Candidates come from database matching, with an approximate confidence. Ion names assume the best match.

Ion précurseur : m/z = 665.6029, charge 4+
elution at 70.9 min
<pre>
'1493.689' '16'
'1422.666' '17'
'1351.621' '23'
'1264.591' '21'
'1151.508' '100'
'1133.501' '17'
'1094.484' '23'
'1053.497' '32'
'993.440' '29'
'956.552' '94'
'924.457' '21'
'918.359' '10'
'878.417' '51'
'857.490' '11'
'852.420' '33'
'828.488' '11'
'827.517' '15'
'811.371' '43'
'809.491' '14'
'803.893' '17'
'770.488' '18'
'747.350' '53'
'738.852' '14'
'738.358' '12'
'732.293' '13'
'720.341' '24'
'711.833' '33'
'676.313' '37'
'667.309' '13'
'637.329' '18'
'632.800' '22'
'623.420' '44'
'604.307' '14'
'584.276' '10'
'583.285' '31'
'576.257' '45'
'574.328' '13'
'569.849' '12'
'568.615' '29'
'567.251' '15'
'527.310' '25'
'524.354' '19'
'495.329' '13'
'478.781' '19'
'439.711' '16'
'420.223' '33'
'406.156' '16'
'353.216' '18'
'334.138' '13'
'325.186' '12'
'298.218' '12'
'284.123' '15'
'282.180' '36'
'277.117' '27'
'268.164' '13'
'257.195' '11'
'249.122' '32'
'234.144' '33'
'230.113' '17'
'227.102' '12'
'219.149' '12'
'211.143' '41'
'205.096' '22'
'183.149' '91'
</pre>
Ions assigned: y(2) 234.144, y(3) 420.223, y(4) 583.285, y(5) 720.341, y(7) 878.417, y(7)(2+) 439.711, y(8) 993.440, y(9) 1094.484, y(10) 1151.508, y(10)(2+) 576.257, y(11) 1264.591, y(11)(2+) 632.800, y(12) 1351.621, y(12)(2+) 676.313, y(13) 1422.666, y(13)(2+) 711.833, y(14) 1493.689, y(14)(2+) 747.350, y(15)(2+) 803.893, y(16)(2+) 852.420, y(16)(3+) 568.615, b(2) 257.195, b(5) 524.354, b(6) 623.420, b(7) 770.488, b(8) 827.517, b(9) 956.552, b(9)(2+) 478.781, b(10)(2+) 527.310, y(10)-H2O 1133.501, y(10)-H2O(2+) 567.251, y(12)-H2O(2+) 667.309, b(8)-H2O 809.491, int PL-CO 183.149, int FG 205.096, int PL 211.143, int EP 227.102, int AAS 230.113, int GPL 268.164, int PIA 282.180, int GEP 284.123, int FGE 334.138, int PIAA 353.216
Peptide: KKGPLVFGEPIAASLGTDGTHYWSK, probability 99%
Theoretical neutral mass: 2658.3806 Da
Share of listed intensity explained: 78%
Bond coverage: 19 of 24
Protein: Dihydropyrimidinase-related protein 1 (CRMP1, Q14194)
Residues: 269-293
Protein's organism: Homo sapiens
Order taken from the database: G3-L5, G19-T20, S24-K25

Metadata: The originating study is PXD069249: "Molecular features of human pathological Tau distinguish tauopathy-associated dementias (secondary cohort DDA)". Organism of origin: Homo sapiens. Sample details: material: brain tissue, Brodmann area 39; extract: sarkosyl-insoluble fraction; clinical group: Pick's disease. Peptides were generated by digestion with trypsin. The mass spectrometer used was Q Exactive HF, with HCD as the fragmentation method.